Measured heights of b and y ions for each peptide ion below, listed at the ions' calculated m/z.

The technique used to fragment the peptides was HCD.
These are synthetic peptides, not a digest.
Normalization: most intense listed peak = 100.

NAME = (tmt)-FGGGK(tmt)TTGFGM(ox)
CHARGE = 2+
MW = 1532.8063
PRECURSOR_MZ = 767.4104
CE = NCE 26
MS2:
166.05 [6%] "y1",
223.07 [8%] "y2",
370.14 [4%] "y3",
377.24 [50%] "b1",
427.16 [7%] "y4",
434.26 [13%] "b2",
453.28 [12%] "b5^2",
491.28 [6%] "b3",
503.81 [20%] "b6^2",
528.21 [5%] "y5",
548.30 [3%] "b4",
554.33 [36%] "b7^2",
579.29 [4%] "y10^2",
582.84 [26%] "b8^2",
629.26 [5%] "y6",
656.38 [100%] "b9^2",
684.89 [73%] "b10^2",
905.56 [4%] "b5",
986.52 [2%] "y7",
1006.61 [3%] "b6",
1100.56 [2%] "y9",
1157.58 [7%] "y10"
END

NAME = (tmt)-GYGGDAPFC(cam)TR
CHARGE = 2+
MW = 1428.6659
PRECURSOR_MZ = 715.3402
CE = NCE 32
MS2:
175.12 [14%] "y1",
276.17 [4%] "y2",
287.19 [9%] "b1",
436.20 [2%] "y3",
450.26 [8%] "b2",
507.28 [3%] "b3",
564.30 [1%] "b4",
679.32 [94%] "b5",
680.32 [24%] "y5",
750.36 [32%] "b6",
751.36 [100%] "y6",
847.41 [3%] "b7",
866.38 [2%] "y7",
923.40 [3%] "y8",
980.43 [9%] "y9",
994.48 [12%] "b8",
1143.49 [7%] "y10",
1154.51 [5%] "b9"
END

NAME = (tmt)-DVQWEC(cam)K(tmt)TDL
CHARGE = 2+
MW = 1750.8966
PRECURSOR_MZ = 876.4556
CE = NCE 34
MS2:
345.20 [100%] "b1",
444.27 [44%] "b2",
572.32 [64%] "b3",
702.87 [12%] "b7^2",
705.43 [12%] "y4",
753.39 [9%] "b8^2",
758.40 [20%] "b4",
810.91 [52%] "b9^2",
865.47 [24%] "y5",
887.45 [21%] "b5",
994.51 [16%] "y6",
1047.48 [7%] "b6",
1180.59 [17%] "y7",
1308.65 [5%] "y8",
1407.71 [5%] "y9"
END

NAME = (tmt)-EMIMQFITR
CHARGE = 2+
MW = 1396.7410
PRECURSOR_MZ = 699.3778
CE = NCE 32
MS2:
175.12 [69%] "y1",
276.17 [6%] "y2",
359.21 [59%] "b1",
490.25 [41%] "b2",
536.32 [13%] "y4",
603.34 [60%] "b3",
664.38 [15%] "y5",
734.38 [42%] "b4",
795.42 [31%] "y6",
862.44 [100%] "b5",
908.50 [32%] "y7",
1009.50 [78%] "b6",
1039.54 [64%] "y8",
1122.59 [34%] "b7",
1223.64 [23%] "b8"
END

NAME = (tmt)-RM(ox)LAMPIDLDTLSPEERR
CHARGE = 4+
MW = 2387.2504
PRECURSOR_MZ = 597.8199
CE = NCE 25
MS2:
166.11 [50%] "y2^2",
494.26 [100%] "y8^2",
587.32 [50%] "b8^2",
608.32 [25%] "y10^2",
701.38 [75%] "b10^2"
END

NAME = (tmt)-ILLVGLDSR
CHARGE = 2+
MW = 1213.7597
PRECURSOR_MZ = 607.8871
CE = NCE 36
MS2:
175.12 [19%] "y1",
262.15 [100%] "y2",
343.25 [34%] "b1",
377.18 [4%] "y3",
456.34 [14%] "b2",
547.28 [4%] "y5",
569.42 [18%] "b3",
646.35 [5%] "y6",
668.49 [45%] "b4",
725.51 [9%] "b5",
759.44 [5%] "y7",
838.60 [6%] "b6",
872.52 [13%] "y8",
953.62 [44%] "b7"
END

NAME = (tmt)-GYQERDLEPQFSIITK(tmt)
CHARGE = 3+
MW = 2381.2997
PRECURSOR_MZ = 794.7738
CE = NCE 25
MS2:
477.32 [25%] "y2",
489.75 [25%] "b6^2",
590.41 [50%] "y3",
610.81 [100%] "b8^2",
796.90 [25%] "b11^2",
840.41 [25%] "b12^2",
896.96 [50%] "b13^2",
953.50 [25%] "b14^2",
1162.70 [50%] "y8"
END

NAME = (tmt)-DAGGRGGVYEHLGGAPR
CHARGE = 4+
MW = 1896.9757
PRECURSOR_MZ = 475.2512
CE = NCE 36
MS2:
175.12 [6%] "y1",
272.17 [4%] "y2",
343.21 [1%] "y3",
343.69 [2%] "b5^2",
345.20 [6%] "b1",
354.20 [4%] "y7^2",
400.23 [8%] "y4",
400.71 [1%] "b7^2",
416.23 [1%] "b2",
443.56 [15%] "b11^3",
450.25 [11%] "b8^2",
457.25 [72%] "y5",
473.26 [2%] "b3",
481.25 [1%] "b12^3",
500.25 [2%] "y9^2",
519.27 [2%] "b14^3",
530.28 [2%] "b4",
531.78 [22%] "b9^2",
570.34 [32%] "y6",
596.30 [100%] "b10^2",
664.83 [15%] "b11^2",
707.39 [2%] "y7",
1191.60 [4%] "b10"
END

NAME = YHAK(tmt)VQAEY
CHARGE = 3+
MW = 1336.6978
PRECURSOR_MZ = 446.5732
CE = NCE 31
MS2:
182.08 [100%] "y1",
301.13 [67%] "b2",
365.22 [57%] "b4^2",
372.17 [26%] "b3",
414.75 [60%] "b5^2",
478.78 [65%] "b6^2",
514.30 [69%] "b7^2",
578.82 [26%] "b8^2",
729.42 [6%] "b4",
828.49 [12%] "b5"
END